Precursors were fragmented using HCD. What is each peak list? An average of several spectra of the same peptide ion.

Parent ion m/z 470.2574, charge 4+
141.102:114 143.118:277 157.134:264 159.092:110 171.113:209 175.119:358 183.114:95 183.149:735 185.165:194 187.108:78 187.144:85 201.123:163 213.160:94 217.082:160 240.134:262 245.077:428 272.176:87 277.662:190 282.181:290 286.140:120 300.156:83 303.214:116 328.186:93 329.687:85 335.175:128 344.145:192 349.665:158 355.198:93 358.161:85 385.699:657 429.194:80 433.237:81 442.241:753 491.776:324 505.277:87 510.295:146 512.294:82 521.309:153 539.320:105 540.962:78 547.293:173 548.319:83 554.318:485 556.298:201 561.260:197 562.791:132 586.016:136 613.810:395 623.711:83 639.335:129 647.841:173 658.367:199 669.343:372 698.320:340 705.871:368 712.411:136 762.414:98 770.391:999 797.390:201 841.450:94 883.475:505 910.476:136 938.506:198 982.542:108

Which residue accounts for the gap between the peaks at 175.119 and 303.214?
The peaks are 128.095 apart, matching lysine (K) with residue mass 128.095.

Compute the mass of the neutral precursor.
1877.000 Da, where the mass equals 4 times (m/z − 1.00728).

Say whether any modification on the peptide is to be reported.
Yes. The peptide carries the following: carbamidomethylation on H15.

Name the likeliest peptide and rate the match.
{"GSLPIALDEVITDGH[+57.0215]KR": "95%"}

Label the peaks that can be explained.
770.391 y6 | 442.241 y7++ | 385.699 y6++ | 883.475 y7 | 554.318 y4 | 245.077 internal DE | 613.810 y10++ | 669.343 y5 | 705.871 y12++ | 175.119 y1 | 491.776 y8++ | 282.181 internal PIA | 240.134 b3-H2O | 556.298 y9++ | 185.165 internal VI-CO | 344.145 internal DEV | 277.662 y4++ | 547.293 y9-H2O++ | 201.123 internal SL | 217.082 internal TD | 521.309 b6-H2O | 510.295 internal PIALD | 639.335 internal PIALDE | 335.175 y5++ | 303.214 y2 | 982.542 y8 | 539.320 b6 | 762.414 y13++ | 183.114 internal SL-H2O | 213.160 internal VI | 328.186 y8+++ | 355.198 b4 | 358.161 internal LDE | 300.156 internal ALD | 433.237 y7-H2O++ | 429.194 internal ALDE | 540.962 y14+++